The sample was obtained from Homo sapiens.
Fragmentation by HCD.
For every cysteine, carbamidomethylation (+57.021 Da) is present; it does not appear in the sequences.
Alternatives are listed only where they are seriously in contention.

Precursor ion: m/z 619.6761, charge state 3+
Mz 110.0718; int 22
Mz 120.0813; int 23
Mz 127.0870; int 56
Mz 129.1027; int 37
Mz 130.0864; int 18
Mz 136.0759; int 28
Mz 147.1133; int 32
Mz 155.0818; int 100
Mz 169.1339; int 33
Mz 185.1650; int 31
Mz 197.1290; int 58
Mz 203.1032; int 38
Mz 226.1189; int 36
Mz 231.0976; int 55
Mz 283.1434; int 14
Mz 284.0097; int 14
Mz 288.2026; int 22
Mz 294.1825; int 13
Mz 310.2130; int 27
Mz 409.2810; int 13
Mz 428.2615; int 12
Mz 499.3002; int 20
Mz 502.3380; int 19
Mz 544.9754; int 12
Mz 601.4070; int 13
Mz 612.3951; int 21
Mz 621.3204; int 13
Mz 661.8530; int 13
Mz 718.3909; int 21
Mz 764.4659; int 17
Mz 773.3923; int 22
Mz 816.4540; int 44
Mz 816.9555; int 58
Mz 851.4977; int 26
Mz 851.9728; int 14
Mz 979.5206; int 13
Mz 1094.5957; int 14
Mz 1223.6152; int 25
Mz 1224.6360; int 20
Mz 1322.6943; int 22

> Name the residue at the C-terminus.
K, that is, lysine.

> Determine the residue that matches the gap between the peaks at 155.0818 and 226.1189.
Gap of 71.0371 observed, consistent with residue mass 71.0371 for alanine (A).

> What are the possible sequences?
GPAPVIVENESYVNLKK [0.99]

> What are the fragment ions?
127.0870  a2
129.1027  y1-H2O
130.0864  y1-NH3
136.0759  immonium Y
147.1133  y1
155.0818  b2
169.1339  int(PV-CO)
197.1290  int(PV)
226.1189  b3
310.2130  int(PVI)
409.2810  int(PVIV)
502.3380  y4
601.4070  y5
661.8530  y11 2+
718.3909  y12 2+
764.4659  y6
816.4540  y14 2+
816.9555  y14 2+ isotope
851.4977  y7
851.9728  y15 2+
1094.5957  y9
1223.6152  y10
1322.6943  y11

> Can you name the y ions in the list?
y1, y4, y5, y6, y7, y9, y10, y11, y12, y14 and y15.

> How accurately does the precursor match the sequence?
Against the calculated m/z of 619.6754, the error is +1.1 ppm.